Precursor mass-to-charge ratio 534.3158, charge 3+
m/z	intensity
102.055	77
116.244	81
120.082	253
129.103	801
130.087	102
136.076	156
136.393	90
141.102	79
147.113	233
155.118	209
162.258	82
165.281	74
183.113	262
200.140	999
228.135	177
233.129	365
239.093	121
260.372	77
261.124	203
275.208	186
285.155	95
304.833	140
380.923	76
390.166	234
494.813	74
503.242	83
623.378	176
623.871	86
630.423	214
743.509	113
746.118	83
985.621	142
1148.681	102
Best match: NLGAPYELLLQ(deam)IKK [0.95]
PTMs: deamidation on Q11
Molecular formula: C75H125N17O21
Mass error: +1.2 ppm
Explained intensity: 70%
Backbone bonds with an ion: 9 of 13
Protein match: Pyridoxal 5'-phosphate synthase subunit PdxS (pdxS, P37527)
Organism: Bacillus subtilis
Measured neutral mass: 1599.926 Da
What each peak is: 102.055 imm E, 129.103 y1-H2O, 130.087 y1-NH3, 136.076 imm Y, 147.113 y1, 200.140 a2, 228.135 b2, 233.129 int(PY-CO), 261.124 int(PY), 275.208 y2, 285.155 b3, 390.166 int(PYE), 623.378 y10^2+, 630.423 y5, 743.509 y6, 985.621 y8, 1148.681 y9

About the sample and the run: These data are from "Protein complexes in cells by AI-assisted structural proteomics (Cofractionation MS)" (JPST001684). The sample is from Bacillus subtilis subsp. subtilis str. 168. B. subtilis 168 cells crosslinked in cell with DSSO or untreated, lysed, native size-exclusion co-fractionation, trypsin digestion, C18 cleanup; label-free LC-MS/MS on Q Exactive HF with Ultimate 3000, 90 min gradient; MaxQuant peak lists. Recorded for this sample: strain: 168. Protease used: trypsin.